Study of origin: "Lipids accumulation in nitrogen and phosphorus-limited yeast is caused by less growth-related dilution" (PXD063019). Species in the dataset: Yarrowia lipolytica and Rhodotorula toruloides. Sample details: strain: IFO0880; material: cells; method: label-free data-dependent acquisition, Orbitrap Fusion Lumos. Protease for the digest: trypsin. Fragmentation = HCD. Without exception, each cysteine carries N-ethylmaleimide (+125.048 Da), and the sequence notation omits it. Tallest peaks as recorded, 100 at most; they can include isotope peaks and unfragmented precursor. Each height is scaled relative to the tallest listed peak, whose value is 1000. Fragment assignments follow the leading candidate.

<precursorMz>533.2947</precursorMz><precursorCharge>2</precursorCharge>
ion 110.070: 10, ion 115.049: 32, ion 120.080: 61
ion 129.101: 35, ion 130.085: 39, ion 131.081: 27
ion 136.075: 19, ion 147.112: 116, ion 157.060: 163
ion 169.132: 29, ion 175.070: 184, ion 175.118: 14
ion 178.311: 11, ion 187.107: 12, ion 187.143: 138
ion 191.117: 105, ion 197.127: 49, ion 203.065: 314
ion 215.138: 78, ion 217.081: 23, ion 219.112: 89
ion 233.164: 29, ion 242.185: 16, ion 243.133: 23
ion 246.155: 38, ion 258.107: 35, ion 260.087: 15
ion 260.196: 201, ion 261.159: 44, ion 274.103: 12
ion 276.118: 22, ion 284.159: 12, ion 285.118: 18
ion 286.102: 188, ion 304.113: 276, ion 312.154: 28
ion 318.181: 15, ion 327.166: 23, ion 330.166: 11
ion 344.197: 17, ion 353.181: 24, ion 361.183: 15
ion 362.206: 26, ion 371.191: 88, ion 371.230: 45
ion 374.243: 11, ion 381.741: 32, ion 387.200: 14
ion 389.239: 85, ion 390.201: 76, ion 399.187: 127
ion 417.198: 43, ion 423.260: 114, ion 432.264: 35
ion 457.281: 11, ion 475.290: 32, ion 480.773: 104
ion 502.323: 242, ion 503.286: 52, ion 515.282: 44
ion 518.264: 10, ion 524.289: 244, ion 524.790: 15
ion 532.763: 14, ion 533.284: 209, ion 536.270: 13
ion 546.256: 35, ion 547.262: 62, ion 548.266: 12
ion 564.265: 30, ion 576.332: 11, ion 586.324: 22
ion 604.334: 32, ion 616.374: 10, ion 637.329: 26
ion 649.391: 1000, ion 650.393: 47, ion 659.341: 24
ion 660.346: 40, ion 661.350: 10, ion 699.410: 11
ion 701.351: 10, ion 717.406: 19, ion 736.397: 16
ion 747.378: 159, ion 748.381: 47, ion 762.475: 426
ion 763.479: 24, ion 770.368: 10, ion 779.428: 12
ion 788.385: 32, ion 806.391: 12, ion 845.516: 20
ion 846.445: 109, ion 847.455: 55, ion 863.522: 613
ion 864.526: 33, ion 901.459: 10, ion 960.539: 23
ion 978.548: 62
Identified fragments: 649.391 is y5 | 863.522 is y7 | 762.475 is y6 | 203.065 is b2 | 304.113 is b3 | 524.289 is precursor-H2O++ | 502.323 is y4 | 260.196 is y2 | 286.102 is b3-H2O | 175.070 is a2 | 187.143 is internal-TL-CO | 399.187 is b4-H2O | 147.112 is y1 | 423.260 is y7-H2O++ | 480.773 is y8-H2O++ | 389.239 is y3 | 215.138 is internal-TL | 390.201 is internal-FLE | 978.548 is y8 | 120.080 is imm. F | 503.286 is internal-LFLE | 197.127 is internal-TL-H2O | 650.393 is y5 13C | 371.230 is y3-H2O | 261.159 is internal-LF | 417.198 is b4 | 130.085 is y1-NH3 | 129.101 is y1-H2O | 546.256 is b5-H2O | 432.264 is y7++ | 864.526 is y7 13C | 475.290 is internal-TLFL | 788.385 is b7-H2O | 381.741 is y6++ | 564.265 is b5 | 233.164 is internal-LF-CO | 312.154 is internal-DTL-H2O | 362.206 is internal-TLF | 763.479 is y6 13C | 659.341 is b6-H2O | 217.081 is internal-DT | 243.133 is internal-LE | 960.539 is y8-H2O | 276.118 is a3 | 845.516 is y7-H2O | 344.197 is internal-TLF-H2O | 242.185 is y2-H2O | 524.790 is precursor-H2O++ 13C | 536.270 is a5 | 806.391 is b7 | 330.166 is internal-DTL | 374.243 is internal-LFL | 901.459 is b8-H2O
Proposed sequence: SDTLFLEIK (99%)
Mods: none
Monoisotopic mass: 1064.5754 Da
Explained intensity: 76%
Cleavages seen: 8 of 8
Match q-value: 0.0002
Neutral mass: 1064.575 Da
Order not shown by the fragments: none